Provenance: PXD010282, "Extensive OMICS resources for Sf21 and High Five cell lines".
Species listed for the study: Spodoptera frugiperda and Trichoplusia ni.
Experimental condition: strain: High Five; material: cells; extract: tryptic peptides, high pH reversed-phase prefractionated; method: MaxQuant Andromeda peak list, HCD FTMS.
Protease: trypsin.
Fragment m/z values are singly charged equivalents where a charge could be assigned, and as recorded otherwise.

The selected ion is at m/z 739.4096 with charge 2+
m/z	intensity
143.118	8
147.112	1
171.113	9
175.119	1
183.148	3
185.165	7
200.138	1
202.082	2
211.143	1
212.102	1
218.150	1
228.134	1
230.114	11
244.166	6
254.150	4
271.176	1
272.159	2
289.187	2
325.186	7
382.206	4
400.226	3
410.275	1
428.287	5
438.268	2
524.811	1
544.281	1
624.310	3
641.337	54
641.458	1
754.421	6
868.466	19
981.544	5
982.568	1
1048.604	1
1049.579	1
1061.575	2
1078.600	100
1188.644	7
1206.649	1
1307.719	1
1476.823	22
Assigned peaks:
y1 +R 175.119
y5 544.281
y6 +P 641.337
y7 +I 754.421
y8 +N 868.466
y9 +I 981.544
y11 +QP 1206.649
y12 +T 1307.719
b2 +AV 171.113
b3 +T 272.159
b4 +Q 400.226
b11 1078.600
y6-NH3 624.310
y11-H2O 1188.644
b3-H2O 254.150
b4-H2O 382.206
b11-NH3 1061.575
a2 143.118
a3 244.166
PI-CO internal 183.148
IN-CO internal 200.138
PI internal 211.143
TQ-H2O internal 212.102
IN internal 228.134
TQ internal 230.114
PIN internal 325.186
PINI internal 438.268
Peptide matches: {"AVTQPINIPGSPQR": 0.99}
Modifications: none
Bond coverage: 10 of 13
From protein: Tuberin (LOC113508080, A0A7E5X383)
Species: Trichoplusia ni
Stretches of unproven order: A1-V2, G10-S11, P12-Q13